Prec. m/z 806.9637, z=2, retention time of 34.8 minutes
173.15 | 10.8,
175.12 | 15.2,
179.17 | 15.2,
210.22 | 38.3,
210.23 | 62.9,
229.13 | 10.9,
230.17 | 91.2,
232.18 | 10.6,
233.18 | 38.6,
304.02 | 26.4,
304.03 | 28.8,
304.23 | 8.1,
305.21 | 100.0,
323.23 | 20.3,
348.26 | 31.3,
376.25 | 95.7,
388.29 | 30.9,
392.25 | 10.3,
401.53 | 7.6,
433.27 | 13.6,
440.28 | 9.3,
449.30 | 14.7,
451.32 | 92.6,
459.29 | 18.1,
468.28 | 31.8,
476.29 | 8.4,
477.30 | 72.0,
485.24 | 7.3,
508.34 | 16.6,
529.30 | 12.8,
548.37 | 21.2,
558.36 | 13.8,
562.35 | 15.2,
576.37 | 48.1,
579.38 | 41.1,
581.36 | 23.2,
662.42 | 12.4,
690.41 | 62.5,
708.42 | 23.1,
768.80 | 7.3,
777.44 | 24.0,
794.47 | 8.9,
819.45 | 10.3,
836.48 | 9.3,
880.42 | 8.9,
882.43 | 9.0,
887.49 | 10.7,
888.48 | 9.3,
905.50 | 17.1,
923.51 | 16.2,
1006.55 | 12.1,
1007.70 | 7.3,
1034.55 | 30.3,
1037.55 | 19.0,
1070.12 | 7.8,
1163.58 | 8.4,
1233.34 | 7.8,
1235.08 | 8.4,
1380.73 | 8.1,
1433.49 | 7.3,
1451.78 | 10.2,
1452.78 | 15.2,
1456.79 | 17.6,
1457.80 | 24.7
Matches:
* (tmtpro)-ATVNSQEQK(tmtpro) (99%)
Calculated mass: 1611.9077 Da; Intensity explained: 54%; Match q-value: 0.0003; Order taken from the database: none
Ions assigned:
451.32: y1
579.38: y2
708.42: y3
836.48: y4
923.51: y5
1037.55: y6
376.25: b1
477.30: b2
576.37: b3
690.41: b4
777.44: b5
905.50: b6
1034.55: b7
562.35: y2-17
819.45: y4-17
459.29: b2-18
558.36: b3-18
887.49: b6-18
888.48: b6-17
348.26: a1
449.30: a2
548.37: a3
662.42: a4
1006.55: a7
305.21: whole tag

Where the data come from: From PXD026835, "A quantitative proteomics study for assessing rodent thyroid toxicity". Derived from Rattus norvegicus. Experimental condition: strain: Wistar (RjHan:WI), male; material: liver; fraction: 1. Digest: trypsin. The fragmentation method was HCD, and the measurements were made on Q Exactive HF.